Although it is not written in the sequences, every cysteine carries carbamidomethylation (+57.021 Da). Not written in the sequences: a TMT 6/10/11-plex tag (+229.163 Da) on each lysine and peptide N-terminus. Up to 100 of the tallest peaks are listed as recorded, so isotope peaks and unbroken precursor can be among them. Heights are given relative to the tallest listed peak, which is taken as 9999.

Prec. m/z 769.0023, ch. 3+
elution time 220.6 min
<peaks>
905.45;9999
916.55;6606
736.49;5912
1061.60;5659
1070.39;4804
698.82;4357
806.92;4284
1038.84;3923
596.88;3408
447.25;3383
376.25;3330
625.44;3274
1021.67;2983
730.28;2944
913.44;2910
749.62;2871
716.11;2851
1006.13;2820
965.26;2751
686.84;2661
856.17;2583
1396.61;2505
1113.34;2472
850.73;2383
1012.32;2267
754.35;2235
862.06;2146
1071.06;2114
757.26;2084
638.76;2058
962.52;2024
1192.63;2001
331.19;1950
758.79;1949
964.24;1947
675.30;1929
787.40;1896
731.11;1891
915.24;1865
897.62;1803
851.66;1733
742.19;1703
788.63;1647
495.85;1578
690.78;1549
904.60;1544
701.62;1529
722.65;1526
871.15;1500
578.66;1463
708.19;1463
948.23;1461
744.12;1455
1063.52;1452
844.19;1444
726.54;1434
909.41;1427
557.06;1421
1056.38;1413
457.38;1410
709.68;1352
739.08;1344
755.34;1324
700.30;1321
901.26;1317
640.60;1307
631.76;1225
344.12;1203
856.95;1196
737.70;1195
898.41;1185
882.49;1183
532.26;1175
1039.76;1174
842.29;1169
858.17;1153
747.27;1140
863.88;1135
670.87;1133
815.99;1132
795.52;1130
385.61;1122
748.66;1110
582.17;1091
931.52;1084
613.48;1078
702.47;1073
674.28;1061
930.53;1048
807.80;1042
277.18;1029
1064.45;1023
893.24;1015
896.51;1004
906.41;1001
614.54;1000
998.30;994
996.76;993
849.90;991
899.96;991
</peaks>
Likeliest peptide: NIDQSEFEGFS(+79.97)FVNSEF
Estimated probability: 98%
PTMs: phosphorylation on S11 | Chemical formula: C98[13C]4H143N21[15N]O37P | Calculated monoisotopic mass: 2303.9827 Da | Precursor mass error: +1.0 ppm | Intensity explained: 40% | Backbone bonds with an ion: 14 of 16 | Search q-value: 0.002 | Source protein: Isoform Beta-II of Protein kinase C beta type (Prkcb, P68404-2) | Location: 650-666 | Organism: Mus musculus | Cleavage: one end was not made by the enzyme
Assignments: 742.19 [y6], 909.41 [y7], 1056.38 [y8], 1113.34 [y9], 344.12 [b1], 457.38 [b2], 700.30 [b4], 787.40 [b5], 916.55 [b6], 1063.52 [b7], 1192.63 [b8], 596.88 [b8(2+)], 625.44 [b9(2+)], 1396.61 [b10], 698.82 [b10(2+)], 905.45 [b13(2+)], 962.52 [b14(2+)], 1006.13 [b15(2+)], 1070.39 [b16(2+)], 806.92 [b12-H3PO4(2+)], 913.44 [b14-H3PO4(2+)], 1021.67 [b16-H3PO4(2+)], 1061.60 [b16-H2O(2+)], 736.49 [p-H3PO4(3+)], 1064.45 [b7 13C]

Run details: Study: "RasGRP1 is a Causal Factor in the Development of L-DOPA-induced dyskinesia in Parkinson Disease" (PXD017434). This one is from Mus musculus. The sample: material: striatum; treatment: L-DOPA; extract: phosphopeptide enrichment (Fe-NTA). The digestion used trypsin. Peptides were fragmented with CID and the spectra were recorded on Orbitrap Fusion. Expect fragment mass errors of up to 0.5 m/z.